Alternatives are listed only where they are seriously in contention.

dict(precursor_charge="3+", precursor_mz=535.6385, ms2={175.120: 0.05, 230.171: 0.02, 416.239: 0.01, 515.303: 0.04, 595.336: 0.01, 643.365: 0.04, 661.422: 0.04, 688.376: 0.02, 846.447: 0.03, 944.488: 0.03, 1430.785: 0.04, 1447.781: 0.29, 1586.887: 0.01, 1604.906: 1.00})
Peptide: (tmt)-GEVQVSDK(tmt)ER
Posterior probability: 99%
Calculated monoisotopic mass: 1603.8935 Da; Bonds covered: 5 of 9; Neutral mass: 1603.894 Da; Order not shown by the fragments: G1-E2, V5-D7, K8-E9
Peak assignments:
y1: 175.120
cleaved tag: 230.171
b2: 416.239
b3: 515.303
y8^2: 595.336
b4: 643.365
y3: 661.422
y5-17: 846.447
b7: 944.488
b9: 1430.785
parent: 1604.906

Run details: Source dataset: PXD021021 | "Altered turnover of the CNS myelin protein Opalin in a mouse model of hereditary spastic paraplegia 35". The sample is from Mus musculus. Sample conditions: material: brain myelin; mixed conditions: wild type and FA2H knockout at 6, 13 and 17 months. Digested with trypsin. Instrument used: LTQ Orbitrap Velos. Charge deconvolution was applied to those fragments whose charge was readable.